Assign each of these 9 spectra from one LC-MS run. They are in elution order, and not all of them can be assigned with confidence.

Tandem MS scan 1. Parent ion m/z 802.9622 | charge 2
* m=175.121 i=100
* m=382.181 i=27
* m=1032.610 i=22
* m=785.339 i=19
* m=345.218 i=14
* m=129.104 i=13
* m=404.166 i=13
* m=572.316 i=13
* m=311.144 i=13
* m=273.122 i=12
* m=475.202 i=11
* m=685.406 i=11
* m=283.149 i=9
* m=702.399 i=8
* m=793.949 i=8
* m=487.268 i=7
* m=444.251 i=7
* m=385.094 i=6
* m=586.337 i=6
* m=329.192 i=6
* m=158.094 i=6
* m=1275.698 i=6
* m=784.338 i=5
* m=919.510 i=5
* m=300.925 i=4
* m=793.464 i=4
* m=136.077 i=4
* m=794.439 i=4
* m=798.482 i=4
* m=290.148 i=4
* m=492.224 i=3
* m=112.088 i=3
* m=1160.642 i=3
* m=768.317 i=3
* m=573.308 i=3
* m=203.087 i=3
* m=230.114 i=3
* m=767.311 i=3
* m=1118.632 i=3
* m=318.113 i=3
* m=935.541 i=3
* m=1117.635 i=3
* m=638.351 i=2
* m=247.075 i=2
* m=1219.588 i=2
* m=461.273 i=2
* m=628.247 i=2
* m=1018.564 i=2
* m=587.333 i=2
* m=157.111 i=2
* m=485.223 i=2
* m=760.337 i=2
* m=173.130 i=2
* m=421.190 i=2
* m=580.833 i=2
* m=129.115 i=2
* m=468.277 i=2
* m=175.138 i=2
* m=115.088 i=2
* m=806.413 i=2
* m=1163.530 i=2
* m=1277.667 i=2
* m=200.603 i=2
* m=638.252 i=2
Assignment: SLKDQPHIVVGTPGR via the M+1 peak (very strong)
PTMs: none
Calculated monoisotopic mass: 1602.8842 Da
Bonds covered: 10 of 14
Observed mass: 1603.910 Da (M+1 peak)
Order taken from the database: S1-L2, K3-D4, G11-T12, P13-G14
What each peak is: y1+ = 175.121, y3+ = 329.192, y5+ = 487.268, y6+ = 586.337, y7+ = 685.406, y8+ = 798.482, y9+ = 935.541, y9++ = 468.277, y10+ = 1032.610, y11+ = 1160.642, y11++ = 580.833, y13++ = 702.399, b4+ = 444.251, b7+ = 806.413, b8+ = 919.510, b9+ = 1018.564, b10+ = 1117.635, b12+ = 1275.698, b12++ = 638.351, y1-H2O+ = 157.111, y1-NH3+ = 158.094, y11-NH3++ = 572.316, a2+ = 173.130, prec-NH3++ = 793.949, immonium R-NH3 = 112.088, immonium R = 129.115, b10+ 13C = 1118.632

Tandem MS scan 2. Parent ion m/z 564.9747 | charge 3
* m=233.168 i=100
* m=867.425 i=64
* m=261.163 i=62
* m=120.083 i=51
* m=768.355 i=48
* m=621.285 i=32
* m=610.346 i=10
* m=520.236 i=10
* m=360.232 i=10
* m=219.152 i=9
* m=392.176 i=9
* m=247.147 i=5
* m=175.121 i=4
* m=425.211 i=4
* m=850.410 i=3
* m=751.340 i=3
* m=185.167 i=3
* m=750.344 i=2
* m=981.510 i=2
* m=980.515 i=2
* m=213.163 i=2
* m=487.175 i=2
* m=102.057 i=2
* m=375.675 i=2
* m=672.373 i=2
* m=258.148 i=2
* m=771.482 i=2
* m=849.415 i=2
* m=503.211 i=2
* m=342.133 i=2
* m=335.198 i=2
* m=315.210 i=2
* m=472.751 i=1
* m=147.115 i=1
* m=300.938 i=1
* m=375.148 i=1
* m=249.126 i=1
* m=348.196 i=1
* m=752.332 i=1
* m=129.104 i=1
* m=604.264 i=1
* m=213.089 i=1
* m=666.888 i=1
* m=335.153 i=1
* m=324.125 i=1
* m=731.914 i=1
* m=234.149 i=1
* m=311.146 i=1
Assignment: ETEIPREELFITSK via the M+1 peak (strong)
PTMs: none
Calculated monoisotopic mass: 1690.8778 Da
Bonds covered: 5 of 13
Observed mass: 1691.902 Da (M+1 peak)
Order taken from the database: E1-E3, P5-I11
What each peak is: y1+ = 147.115, y2+ = 234.149, y3+ = 335.198, y10++ = 610.346, y11++ = 666.888, y1-H2O+ = 129.104, b2-H2O+ = 213.089, b3-H2O+ = 342.133, a1+ = 102.057, immonium F = 120.083

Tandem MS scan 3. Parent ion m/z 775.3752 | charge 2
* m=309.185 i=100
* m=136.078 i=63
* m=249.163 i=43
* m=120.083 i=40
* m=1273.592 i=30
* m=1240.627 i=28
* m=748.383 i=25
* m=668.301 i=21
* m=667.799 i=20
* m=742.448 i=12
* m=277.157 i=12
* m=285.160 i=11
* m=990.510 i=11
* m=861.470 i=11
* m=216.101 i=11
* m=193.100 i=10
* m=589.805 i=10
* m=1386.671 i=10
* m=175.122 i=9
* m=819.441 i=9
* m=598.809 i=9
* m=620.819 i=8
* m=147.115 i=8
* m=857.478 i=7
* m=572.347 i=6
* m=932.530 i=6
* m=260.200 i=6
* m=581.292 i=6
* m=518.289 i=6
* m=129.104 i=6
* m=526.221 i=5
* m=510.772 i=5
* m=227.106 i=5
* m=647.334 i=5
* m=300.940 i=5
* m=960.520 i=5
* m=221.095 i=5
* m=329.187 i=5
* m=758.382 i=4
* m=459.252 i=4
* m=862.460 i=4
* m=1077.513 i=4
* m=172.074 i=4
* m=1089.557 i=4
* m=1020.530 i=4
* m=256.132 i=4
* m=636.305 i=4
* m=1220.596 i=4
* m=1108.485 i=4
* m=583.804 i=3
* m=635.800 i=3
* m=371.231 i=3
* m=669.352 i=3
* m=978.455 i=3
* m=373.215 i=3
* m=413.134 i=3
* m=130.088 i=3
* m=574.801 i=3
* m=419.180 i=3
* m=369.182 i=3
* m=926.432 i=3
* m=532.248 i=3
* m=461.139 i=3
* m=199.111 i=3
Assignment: YLD[Dehydrated]GEEITEEELK (weak); alternatively YLDGE[Dehydrated]EITEEELK (very weak)
These differ only in where the modification sits.
Observed mass: 1548.736 Da
What each peak is (best match): y1+ = 147.115, y2+ = 260.200, y4+ = 518.289, y5+ = 647.334, y6+ = 748.383, y7+ = 861.470, y8+ = 990.510, y11+ = 1273.592, y12+ = 1386.671, b2+ = 277.157, y1-H2O+ = 129.104, y1-NH3+ = 130.088, y3-H2O+ = 371.231, a2+ = 249.163, int(D[Dehydrated]GEE) = 413.134, immonium Y = 136.078

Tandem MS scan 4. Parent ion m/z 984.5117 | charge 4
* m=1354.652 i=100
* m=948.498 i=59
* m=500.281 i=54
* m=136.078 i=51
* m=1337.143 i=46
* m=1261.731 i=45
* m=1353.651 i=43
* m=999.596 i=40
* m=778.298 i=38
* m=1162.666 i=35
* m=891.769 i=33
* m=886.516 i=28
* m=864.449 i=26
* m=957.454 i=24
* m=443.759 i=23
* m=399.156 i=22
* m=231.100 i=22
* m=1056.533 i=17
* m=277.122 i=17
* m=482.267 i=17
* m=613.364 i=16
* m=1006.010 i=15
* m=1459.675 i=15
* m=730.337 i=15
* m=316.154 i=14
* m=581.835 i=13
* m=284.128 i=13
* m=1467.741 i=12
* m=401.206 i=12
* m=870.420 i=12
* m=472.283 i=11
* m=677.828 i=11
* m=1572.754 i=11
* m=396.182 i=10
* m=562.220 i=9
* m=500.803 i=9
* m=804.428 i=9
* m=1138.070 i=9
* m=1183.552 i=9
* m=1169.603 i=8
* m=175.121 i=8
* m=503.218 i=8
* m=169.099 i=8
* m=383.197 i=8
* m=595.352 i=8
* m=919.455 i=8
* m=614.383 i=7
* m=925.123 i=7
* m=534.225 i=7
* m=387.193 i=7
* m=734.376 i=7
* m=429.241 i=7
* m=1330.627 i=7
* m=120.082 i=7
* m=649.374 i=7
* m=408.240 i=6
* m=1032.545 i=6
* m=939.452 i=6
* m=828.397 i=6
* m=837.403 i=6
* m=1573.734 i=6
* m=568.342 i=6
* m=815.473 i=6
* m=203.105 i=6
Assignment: KGSITSIQAIYVPADDYTDPAPATAFAHLDATTNLER via the M+1 peak (strong)
PTMs: none
Calculated monoisotopic mass: 3932.9432 Da
Bonds covered: 15 of 36
Observed mass: 3934.018 Da (M+1 peak)
Order taken from the database: K1-Q8, P13-D16, P20-A21, P22-A27, A31-E36
What each peak is: y1+ = 175.121, y7+ = 804.428, y8+ = 919.455, y9+ = 1032.545, y10+ = 1169.603, y16++ = 864.449, y18++ = 948.498, y19++ = 1006.010, y20++ = 1056.533, y21++ = 1138.070, y25++ = 1337.143, y25+++ = 891.769, b8+ = 815.473, b8++ = 408.240, b9+ = 886.516, b9++ = 443.759, b10+ = 999.596, b11+ = 1162.666, b11++ = 581.835, b12+ = 1261.731, b2-NH3+ = 169.099, int(TT) = 203.105, int(PAD) = 284.128, int(VPAD) = 383.197, int(PADD) = 399.156, int(LDAT) = 401.206, int(PADDY) = 562.220, immonium F = 120.082, immonium Y = 136.078

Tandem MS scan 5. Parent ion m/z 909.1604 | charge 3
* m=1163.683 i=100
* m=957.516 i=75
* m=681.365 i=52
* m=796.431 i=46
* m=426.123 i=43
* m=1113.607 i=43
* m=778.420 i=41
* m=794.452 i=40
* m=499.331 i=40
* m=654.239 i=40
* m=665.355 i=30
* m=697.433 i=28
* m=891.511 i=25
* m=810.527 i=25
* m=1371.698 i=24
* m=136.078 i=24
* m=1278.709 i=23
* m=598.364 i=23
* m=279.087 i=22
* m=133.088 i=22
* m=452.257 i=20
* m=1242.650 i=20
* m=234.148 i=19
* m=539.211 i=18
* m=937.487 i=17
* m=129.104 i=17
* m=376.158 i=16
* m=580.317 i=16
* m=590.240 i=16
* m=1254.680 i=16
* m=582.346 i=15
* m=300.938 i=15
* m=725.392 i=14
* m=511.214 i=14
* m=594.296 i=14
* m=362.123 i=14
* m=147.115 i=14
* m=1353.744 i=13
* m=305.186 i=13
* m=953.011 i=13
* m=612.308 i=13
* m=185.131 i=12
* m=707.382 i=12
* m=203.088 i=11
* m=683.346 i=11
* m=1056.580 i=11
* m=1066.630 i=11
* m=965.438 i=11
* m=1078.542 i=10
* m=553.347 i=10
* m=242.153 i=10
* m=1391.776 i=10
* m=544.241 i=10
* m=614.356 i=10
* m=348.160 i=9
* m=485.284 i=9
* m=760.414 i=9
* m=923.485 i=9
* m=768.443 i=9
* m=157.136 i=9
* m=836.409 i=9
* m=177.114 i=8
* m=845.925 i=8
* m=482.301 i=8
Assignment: NKELIVIGGGDSAVEEGVYLTQFASK via the M+1 peak (very strong)
PTMs: none
Calculated monoisotopic mass: 2723.4018 Da
Bonds covered: 16 of 25
Observed mass: 2724.459 Da (M+1 peak)
Order taken from the database: N1-I5, G8-A13
What each peak is: y1+ = 147.115, y2+ = 234.148, y3+ = 305.186, y4+ = 452.257, y5+ = 580.317, y6+ = 681.365, y7+ = 794.452, y8+ = 957.516, y9+ = 1056.580, y10+ = 1113.607, y11+ = 1242.650, y12+ = 1371.698, b5+ = 598.364, b6+ = 697.433, b7+ = 810.527, b13+ = 1254.680, b14+ = 1353.744, y1-H2O+ = 129.104, immonium Y = 136.078

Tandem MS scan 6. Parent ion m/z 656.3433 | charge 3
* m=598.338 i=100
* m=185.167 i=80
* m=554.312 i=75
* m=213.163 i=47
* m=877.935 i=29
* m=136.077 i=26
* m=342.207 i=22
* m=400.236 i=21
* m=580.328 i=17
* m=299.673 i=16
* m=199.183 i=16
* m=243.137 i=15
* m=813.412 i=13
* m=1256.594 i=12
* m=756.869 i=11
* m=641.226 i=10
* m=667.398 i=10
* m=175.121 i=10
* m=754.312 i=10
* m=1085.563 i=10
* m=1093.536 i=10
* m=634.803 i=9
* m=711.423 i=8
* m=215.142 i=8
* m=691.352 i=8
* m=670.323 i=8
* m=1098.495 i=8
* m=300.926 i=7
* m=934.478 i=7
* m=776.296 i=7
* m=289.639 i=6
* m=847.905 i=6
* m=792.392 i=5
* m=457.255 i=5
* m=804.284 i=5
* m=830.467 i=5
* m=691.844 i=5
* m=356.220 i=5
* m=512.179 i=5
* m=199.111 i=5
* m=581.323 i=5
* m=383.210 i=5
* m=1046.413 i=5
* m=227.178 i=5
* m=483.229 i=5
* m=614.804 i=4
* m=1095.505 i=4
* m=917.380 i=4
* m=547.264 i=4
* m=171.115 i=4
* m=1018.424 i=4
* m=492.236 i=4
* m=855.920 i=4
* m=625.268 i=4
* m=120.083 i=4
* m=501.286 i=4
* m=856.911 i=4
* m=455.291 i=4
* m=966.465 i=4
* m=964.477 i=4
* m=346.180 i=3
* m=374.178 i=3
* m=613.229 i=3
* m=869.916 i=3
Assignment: VLELMAAVDEYIPTPQR, carrying a sodium ion in place of a proton (+21.982 Da) at an undetermined site (strong)
Observed mass: 1966.008 Da
What each peak is: y1+ = 175.121, y3+ = 400.236, y4+ = 501.286, y5+ = 598.338, y5++ = 299.673, y6+ = 711.423, y6++ = 356.220, y12++ = 691.352, y13++ = 756.869, y14++ = 813.412, y15++ = 877.935, y16++ = 934.478, b2+ = 213.163, b3+ = 342.207, b4+ = 455.291, b10+ = 1093.536, b11+ = 1256.594, y3-NH3+ = 383.210, y5-H2O+ = 580.328, a2+ = 185.167, int(AV) = 171.115, int(PT) = 199.111, int(LE-CO) = 215.142, int(LE) = 243.137, int(ELM) = 374.178, immonium Y = 136.077

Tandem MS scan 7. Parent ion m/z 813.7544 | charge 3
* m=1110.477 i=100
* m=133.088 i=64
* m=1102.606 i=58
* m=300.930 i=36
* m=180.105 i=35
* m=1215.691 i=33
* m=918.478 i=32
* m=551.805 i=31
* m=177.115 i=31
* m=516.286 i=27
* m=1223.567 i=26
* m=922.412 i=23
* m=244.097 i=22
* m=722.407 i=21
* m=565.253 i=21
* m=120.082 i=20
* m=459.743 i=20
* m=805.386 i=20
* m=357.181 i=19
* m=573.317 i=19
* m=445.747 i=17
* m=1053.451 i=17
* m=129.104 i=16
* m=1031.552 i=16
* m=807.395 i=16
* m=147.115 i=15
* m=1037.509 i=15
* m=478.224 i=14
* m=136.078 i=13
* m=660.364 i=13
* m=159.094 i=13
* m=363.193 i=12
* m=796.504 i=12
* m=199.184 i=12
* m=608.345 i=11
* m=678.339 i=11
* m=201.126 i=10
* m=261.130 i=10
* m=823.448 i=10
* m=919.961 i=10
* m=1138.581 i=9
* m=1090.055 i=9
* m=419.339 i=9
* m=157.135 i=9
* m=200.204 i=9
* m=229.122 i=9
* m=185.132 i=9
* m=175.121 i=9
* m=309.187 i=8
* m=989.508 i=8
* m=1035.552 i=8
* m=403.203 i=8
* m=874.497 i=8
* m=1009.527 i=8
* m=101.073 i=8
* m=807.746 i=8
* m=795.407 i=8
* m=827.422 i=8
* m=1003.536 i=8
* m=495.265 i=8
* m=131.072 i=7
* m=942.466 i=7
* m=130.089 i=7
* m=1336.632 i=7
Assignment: YRELQDIIAILGMDELSDSEK via the M+1 peak (very strong)
PTMs: none
Calculated monoisotopic mass: 2437.2047 Da
Bonds covered: 14 of 20
Observed mass: 2438.241 Da (M+1 peak)
Order taken from the database: Y1-D6, S19-E20
What each peak is: y1+ = 147.115, y3+ = 363.193, y4+ = 478.224, y5+ = 565.253, y6+ = 678.339, y7+ = 807.395, y8+ = 922.412, y9+ = 1053.451, y10+ = 1110.477, y11+ = 1223.567, y12+ = 1336.632, b6+ = 805.386, b6++ = 403.203, b7+ = 918.478, b7++ = 459.743, b8+ = 1031.552, b8++ = 516.286, b9+ = 1102.606, b9++ = 551.805, b10+ = 1215.691, b10++ = 608.345, y1-H2O+ = 129.104, y1-NH3+ = 130.089, prec-NH3+++ = 807.746, int(IA-CO) = 157.135, int(IA) = 185.132, int(LS) = 201.126, int(DI) = 229.122, int(QD) = 244.097, int(LQD) = 357.181, immonium Q = 101.073, immonium Y = 136.078

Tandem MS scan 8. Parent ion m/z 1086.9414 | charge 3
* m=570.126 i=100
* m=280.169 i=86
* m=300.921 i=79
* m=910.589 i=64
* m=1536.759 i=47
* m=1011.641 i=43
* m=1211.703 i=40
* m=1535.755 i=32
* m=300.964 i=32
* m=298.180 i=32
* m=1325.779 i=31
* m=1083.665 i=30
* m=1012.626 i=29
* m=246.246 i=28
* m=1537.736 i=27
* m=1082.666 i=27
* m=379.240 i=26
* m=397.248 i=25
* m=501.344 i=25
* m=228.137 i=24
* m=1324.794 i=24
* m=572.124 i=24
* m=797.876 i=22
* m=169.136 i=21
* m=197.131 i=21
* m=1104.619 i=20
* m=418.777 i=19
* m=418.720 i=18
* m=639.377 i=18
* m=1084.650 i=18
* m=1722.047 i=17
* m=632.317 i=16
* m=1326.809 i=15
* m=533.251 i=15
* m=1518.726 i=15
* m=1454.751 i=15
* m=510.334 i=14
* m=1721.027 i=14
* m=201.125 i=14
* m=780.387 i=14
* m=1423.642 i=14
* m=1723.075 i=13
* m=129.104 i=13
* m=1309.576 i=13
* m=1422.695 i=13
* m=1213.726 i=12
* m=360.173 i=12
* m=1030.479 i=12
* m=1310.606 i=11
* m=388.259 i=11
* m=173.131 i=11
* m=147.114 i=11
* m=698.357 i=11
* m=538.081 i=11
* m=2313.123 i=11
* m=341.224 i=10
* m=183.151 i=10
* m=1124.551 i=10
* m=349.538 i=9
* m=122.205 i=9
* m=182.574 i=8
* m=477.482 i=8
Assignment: VGM[Oxidation]TQVFTENGELIPVTVIEATPNVVLQLK via the M+3 peak (strong)
PTMs: oxidation on M3
Calculated monoisotopic mass: 3254.7472 Da
Bonds covered: 12 of 29
Observed mass: 3257.802 Da (M+3 peak)
Order taken from the database: V1-Q5, F7-E12, P15-V18, P23-V26, Q28-L29
What each peak is: y1+ = 147.114, y3+ = 388.259, y4+ = 501.344, y8+ = 910.589, y9+ = 1011.641, y10+ = 1082.666, y11+ = 1211.703, y12+ = 1324.794, y16+ = 1721.027, b5+ = 533.251, b6+ = 632.317, b12+ = 1309.576, b14+ = 1535.755, b14-NH3+ = 1518.726, a2+ = 129.104, int(PVT-H2O) = 280.169, int(PVT) = 298.180, int(PVTV) = 397.248, int(PVTVI) = 510.334, int(PVTVIE) = 639.377, y10+ 13C = 1083.665, b14+ 13C = 1536.759

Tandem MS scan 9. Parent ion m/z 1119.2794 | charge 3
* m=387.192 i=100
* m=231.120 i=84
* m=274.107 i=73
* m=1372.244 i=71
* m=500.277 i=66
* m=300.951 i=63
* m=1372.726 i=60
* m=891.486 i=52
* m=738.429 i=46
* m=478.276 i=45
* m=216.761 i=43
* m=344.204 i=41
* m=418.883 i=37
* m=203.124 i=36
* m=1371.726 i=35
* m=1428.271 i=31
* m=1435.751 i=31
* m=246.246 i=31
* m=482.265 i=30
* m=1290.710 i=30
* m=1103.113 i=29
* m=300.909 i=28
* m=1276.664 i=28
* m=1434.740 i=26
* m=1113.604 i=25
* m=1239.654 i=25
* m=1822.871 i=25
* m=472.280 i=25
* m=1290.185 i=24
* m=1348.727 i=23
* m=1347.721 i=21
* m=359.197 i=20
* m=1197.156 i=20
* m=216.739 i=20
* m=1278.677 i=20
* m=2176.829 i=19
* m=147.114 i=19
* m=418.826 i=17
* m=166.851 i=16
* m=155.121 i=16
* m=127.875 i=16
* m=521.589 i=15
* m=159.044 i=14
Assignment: TGDLIIYTSADPVLQIAAHEEIIPLEELYK via the M+1 peak (strong)
PTMs: none
Calculated monoisotopic mass: 3353.7646 Da
Bonds covered: 9 of 29
Observed mass: 3354.816 Da (M+1 peak)
Order taken from the database: T1-D3, S9-D11, P12-I23, P24-Y29
What each peak is: y1+ = 147.114, y7+ = 891.486, y19++ = 1103.113, y22++ = 1239.654, y23++ = 1290.185, y24++ = 1371.726, y25++ = 1428.271, b3+ = 274.107, b4+ = 387.192, b5+ = 500.277, b5-H2O+ = 482.265, a4+ = 359.197, a5+ = 472.280

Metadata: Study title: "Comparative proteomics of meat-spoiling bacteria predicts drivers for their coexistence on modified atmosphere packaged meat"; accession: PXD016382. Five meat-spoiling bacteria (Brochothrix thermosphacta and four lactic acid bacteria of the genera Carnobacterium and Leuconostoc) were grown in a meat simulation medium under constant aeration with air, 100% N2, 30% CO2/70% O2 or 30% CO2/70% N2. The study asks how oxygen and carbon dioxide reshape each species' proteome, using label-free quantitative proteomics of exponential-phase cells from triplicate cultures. Sample details: material: bacterial cells; medium: meat simulation medium; time: exponential growth phase. The digest was prepared with trypsin. Tandem mass spectra were obtained on Q Exactive HF-X by means of HCD fragmentation.